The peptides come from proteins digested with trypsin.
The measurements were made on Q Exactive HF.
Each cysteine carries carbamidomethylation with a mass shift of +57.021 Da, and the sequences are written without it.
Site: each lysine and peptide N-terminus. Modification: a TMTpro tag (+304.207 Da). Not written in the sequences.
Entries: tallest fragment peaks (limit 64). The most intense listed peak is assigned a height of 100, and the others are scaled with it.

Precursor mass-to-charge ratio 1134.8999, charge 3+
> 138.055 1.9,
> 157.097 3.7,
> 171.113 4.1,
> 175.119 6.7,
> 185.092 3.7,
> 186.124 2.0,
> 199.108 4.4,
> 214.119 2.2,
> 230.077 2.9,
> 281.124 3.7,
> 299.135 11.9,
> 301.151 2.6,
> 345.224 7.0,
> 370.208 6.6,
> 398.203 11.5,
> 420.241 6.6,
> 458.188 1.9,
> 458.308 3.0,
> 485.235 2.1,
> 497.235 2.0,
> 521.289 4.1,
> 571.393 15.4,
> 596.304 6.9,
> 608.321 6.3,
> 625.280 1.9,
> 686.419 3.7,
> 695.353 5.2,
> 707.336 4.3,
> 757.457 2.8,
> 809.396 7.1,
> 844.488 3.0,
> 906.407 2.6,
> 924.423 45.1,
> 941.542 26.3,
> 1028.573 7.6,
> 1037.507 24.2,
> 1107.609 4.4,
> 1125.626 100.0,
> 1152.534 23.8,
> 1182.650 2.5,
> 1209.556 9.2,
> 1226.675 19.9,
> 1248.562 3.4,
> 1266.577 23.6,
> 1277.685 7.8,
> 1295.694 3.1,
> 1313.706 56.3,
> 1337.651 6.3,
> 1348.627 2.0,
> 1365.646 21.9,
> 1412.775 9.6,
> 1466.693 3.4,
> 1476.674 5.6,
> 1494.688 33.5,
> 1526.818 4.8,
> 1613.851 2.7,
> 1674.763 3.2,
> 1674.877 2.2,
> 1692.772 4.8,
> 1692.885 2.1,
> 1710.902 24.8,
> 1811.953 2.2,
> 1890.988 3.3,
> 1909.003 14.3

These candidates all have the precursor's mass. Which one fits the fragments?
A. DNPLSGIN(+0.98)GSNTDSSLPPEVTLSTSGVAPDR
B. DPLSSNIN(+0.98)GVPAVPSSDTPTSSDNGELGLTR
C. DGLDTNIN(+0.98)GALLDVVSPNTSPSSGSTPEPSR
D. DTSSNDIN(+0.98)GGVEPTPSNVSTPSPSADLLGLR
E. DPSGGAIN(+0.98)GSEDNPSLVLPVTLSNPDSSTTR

D; DTSSNDIN(+0.98)GGVEPTPSNVSTPSPSADLLGLR. Count of matched b and y ions: 2 for A, 2 for B, 2 for C, 30 for D and 2 for E.

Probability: 0.99
Fragment assignments:
157.10 internal GV
171.11 internal LG
175.12 y1+
185.09 internal PS
186.12 internal NV-CO
199.11 internal PT
214.12 internal NV
230.08 internal ND
281.12 internal PSN-H2O
299.14 internal PSN
301.15 internal SNV
345.22 y3+
398.20 internal PSNV
420.24 b1+
458.19 internal NDIN(+0.98)
458.31 y4+
485.24 internal PSNVS
497.24 internal PTPSN
521.29 b2+
571.39 y5+
596.30 internal PTPSNV
608.32 b3+
686.42 y6+
695.35 b4+
757.46 y7+
809.40 b5+
844.49 y8+
906.41 b6-H2O+
924.42 b6+
941.54 y9+
1028.57 y10+
1037.51 b7+
1107.61 y11-H2O+
1125.63 y11+
1152.53 b8+
1209.56 b9+
1226.68 y12+
1248.56 b10-H2O+
1266.58 b10+
1295.69 y13-H2O+
1313.71 y13+
1337.65 a11+
1348.63 b11-NH3+
1365.65 b11+
1412.78 y14+
1466.69 a12+
1476.67 b12-H2O+
1494.69 b12+
1526.82 y15+
1613.85 y16+
1674.76 b14-H2O+
1692.89 y17-H2O+
1710.90 y17+
1811.95 y18+
1890.99 y19-H2O+
1909.00 y19+